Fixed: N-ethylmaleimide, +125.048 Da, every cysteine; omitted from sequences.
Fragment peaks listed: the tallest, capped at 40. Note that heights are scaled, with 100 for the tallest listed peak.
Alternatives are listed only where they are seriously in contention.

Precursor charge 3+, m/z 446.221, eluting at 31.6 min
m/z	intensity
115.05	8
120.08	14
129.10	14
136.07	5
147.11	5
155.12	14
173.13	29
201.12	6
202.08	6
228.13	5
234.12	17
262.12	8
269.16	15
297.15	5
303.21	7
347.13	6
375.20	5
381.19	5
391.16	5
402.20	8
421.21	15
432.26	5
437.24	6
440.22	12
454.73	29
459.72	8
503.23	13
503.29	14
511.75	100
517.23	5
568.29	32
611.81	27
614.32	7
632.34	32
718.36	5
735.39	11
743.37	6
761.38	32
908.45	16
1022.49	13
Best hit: GGSINFEEAERK
Match confidence: 99%
Chemical formula: C56H89N17O21; Calculated monoisotopic mass: 1335.6419 Da; Intensity explained: 83%; Cleavages seen: 10 of 11; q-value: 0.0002; Measured neutral mass: 1335.641 Da
Annotated peaks:
115.05: b(2)
120.08: imm F
129.10: y(1)-H2O
147.11: y(1)
173.13: internal SI-CO
201.12: internal SI
202.08: b(3)
228.13: internal IN
234.12: internal NF-CO
262.12: internal NF
297.15: b(4)-H2O
303.21: y(2)
375.20: internal INF
381.19: y(6)^2
391.16: internal NFE
432.26: y(3)
440.22: precursor-H2O^3
454.73: y(7)^2
503.23: y(8)-NH3^2
503.29: y(4)
511.75: y(8)^2
568.29: y(9)^2
611.81: y(10)^2
614.32: y(5)-H2O
632.34: y(5)
743.37: y(6)-H2O
761.38: y(6)
908.45: y(7)
1022.49: y(8)

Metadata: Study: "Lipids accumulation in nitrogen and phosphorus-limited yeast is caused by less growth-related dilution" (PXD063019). Species listed for the study: Yarrowia lipolytica and Rhodotorula toruloides. Conditions of this sample: strain: IFO0880; material: cells; method: label-free data-dependent acquisition, Orbitrap Fusion Lumos. Proteolysis: trypsin. Ions fragmented via HCD.